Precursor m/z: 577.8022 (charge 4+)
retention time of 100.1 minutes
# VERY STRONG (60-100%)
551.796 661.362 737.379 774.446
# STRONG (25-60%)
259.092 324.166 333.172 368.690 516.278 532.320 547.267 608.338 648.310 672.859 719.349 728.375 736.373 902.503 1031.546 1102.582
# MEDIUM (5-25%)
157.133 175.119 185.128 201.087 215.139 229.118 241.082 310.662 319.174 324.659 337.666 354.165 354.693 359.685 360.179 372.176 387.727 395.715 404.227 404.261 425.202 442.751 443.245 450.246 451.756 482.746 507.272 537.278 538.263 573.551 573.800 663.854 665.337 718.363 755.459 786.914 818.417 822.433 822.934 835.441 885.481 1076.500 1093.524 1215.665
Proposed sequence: QK[+56.0262]HSQAVEELAEQLEQTKR (90%)
PTMs: propionylation on K2; Precursor error: -0.9 ppm; Bonds covered: 15 of 18; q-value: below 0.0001; Taxon: Homo sapiens; Neutral mass: 2307.180 Da; Residues the ladder does not order: Q1-H3, T17-K18
Explained peaks:
ion	m/z
internal LA-CO	157.133
y1	175.119
internal LA	185.128
internal AE	201.087
internal VE	229.118
internal EE-H2O	241.082
internal EE	259.092
b5-H2O++	324.166
b5-NH3++	324.659
b5++	333.172
internal EEL-H2O	354.165
b6-H2O++	359.685
b6-NH3++	360.179
b6++	368.690
internal EEL	372.176
y6++	387.727
y3	404.261
y7-H2O++	442.751
y7-NH3++	443.245
b3	450.246
y7++	451.756
b8++	482.746
y8-H2O++	507.272
y8++	516.278
y4	532.320
b4	537.278
b9-H2O++	538.263
b9++	547.267
y9++	551.796
precursor-NH3++++	573.551
precursor-NH3++++ iso1	573.800
y10++	608.338
b5-NH3	648.310
y5	661.362
y11-H2O++	663.854
b5	665.337
y11++	672.859
b6-H2O	718.363
b6-NH3	719.349
y12-H2O++	728.375
b6	736.373
y12++	737.379
y6	774.446
y13++	786.914
b7-NH3	818.417
y14++	822.433
y14++ iso1	822.934
b7	835.441
y7-NH3	885.481
y7	902.503
y8	1031.546
b9-NH3	1076.500
b9	1093.524
y9	1102.582
y10	1215.665

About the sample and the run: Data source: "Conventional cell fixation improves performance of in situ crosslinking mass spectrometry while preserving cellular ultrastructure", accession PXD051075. The study's record names Escherichia coli and Homo sapiens. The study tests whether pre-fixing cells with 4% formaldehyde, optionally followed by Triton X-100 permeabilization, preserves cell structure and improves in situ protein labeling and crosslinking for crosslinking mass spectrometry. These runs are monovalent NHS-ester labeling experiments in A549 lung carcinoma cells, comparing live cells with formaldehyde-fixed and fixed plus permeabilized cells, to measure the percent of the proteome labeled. Sample conditions: strain: A549; material: cells; treatment: 4% formaldehyde fixation; dose: 1 mM labeling reagent; time: 30 min labeling; medium: Ham's F-12K with 10% FBS. Digest: trypsin. The measurements used Orbitrap Eclipse as the mass spectrometer and HCD for fragmentation.